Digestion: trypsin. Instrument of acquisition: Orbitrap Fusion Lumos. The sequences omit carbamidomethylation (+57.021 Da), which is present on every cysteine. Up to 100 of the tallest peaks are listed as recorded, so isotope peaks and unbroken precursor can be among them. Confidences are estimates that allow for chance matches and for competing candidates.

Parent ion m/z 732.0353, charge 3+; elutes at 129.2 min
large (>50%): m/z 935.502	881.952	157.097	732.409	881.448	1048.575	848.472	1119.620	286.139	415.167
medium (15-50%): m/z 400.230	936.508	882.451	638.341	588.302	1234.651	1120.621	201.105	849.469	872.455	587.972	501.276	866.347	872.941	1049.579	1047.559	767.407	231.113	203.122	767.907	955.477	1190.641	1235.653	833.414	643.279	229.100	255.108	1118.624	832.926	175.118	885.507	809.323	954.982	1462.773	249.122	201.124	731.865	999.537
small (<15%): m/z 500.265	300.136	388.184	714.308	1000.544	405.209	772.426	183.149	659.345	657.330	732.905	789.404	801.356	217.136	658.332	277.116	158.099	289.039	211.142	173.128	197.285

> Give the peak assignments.
175.12 -> y1 +R, 400.23 -> y3 +PQ, 501.28 -> y4 +T, 638.34 -> y5 +H, 848.47 -> y7 +PI, 935.50 -> y8 +S, 1119.62 -> y10 +AL, 1234.65 -> y11 +D, 1462.77 -> y13 +DL, 767.41 -> y14++ +A, 832.93 -> y15++ +M, 881.45 -> y16++ +P, 954.98 -> y17++ +F, 157.10 -> b2 +GV, 286.14 -> b3 +E, 872.94 -> y16-NH3++, 173.13 -> int. LS-CO, 183.15 -> int. PI-CO, 201.11 -> int. PM-CO, 201.12 -> int. LS, 211.14 -> int. PI, 229.10 -> int. PM, 249.12 -> int. EF-CO, 277.12 -> int. EF, 300.14 -> int. PMA, 158.10 -> b2 isotope, 767.91 -> y14++ isotope, 849.47 -> y7 isotope, 881.95 -> y16++ isotope, 882.45 -> y16++ 2nd isotope, 936.51 -> y8 isotope, 955.48 -> y17++ isotope, 1120.62 -> y10 isotope, 1235.65 -> y11 isotope

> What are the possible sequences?
GVEFPMADLDALSPIHTPQR (99%)

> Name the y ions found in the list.
y1, y3, y4, y5, y7, y8, y10, y11, y13, y14, y15, y16 and y17.